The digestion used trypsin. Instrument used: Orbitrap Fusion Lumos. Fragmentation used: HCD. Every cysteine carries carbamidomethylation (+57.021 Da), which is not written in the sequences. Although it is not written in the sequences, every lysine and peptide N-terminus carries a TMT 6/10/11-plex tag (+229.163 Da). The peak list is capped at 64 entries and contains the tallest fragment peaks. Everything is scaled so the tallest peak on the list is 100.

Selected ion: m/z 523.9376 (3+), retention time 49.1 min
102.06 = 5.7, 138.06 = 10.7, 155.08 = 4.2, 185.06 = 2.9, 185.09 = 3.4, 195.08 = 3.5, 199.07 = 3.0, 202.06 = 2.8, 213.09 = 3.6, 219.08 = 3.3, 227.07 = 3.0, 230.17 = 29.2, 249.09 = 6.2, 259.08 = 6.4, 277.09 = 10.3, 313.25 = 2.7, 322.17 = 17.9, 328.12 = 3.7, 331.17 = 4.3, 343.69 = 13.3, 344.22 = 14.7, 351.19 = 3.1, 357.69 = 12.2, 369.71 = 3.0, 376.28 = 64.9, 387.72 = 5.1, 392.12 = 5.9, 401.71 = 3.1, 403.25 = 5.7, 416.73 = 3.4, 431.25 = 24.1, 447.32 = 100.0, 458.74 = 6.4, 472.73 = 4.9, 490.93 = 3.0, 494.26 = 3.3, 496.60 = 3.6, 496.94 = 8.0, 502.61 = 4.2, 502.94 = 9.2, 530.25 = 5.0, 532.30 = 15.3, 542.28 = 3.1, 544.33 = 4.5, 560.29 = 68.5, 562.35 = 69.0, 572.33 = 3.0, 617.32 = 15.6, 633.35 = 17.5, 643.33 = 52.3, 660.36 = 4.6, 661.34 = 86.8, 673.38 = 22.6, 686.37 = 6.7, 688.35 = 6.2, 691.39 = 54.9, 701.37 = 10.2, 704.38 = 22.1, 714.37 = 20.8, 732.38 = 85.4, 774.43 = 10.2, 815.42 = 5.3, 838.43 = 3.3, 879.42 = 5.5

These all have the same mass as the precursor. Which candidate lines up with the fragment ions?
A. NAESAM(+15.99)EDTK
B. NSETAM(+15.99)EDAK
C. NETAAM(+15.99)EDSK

Candidate B: NSETAM(+15.99)EDAK. Totals of matched b and y ions: 2 for A, 11 for B and 2 for C.

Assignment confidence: 99%
Ions assigned: imm. E = 102.06, int. AM(+15.99) = 219.08, intact tag = 230.17, int. M(+15.99)E-CO = 249.09, int. M(+15.99)E-H2O = 259.08, int. M(+15.99)E = 277.09, b1 = 344.22, y1 = 376.28, int. M(+15.99)ED = 392.12, a2 = 403.25, b2 = 431.25, y2 = 447.32, prec-CH4SO 3+ = 502.61, a3 = 532.30, b3-H2O = 542.28, y3-H2O = 544.33, b3 = 560.29, y3 = 562.35, a4 = 633.35, b4-H2O = 643.33, b4 = 661.34, y4-H2O = 673.38, y4 = 691.39, a5 = 704.38, b5-H2O = 714.37, b5 = 732.38, y5-CH4SO = 774.43, b6-CH4SO = 815.42, y5 = 838.43, b6 = 879.42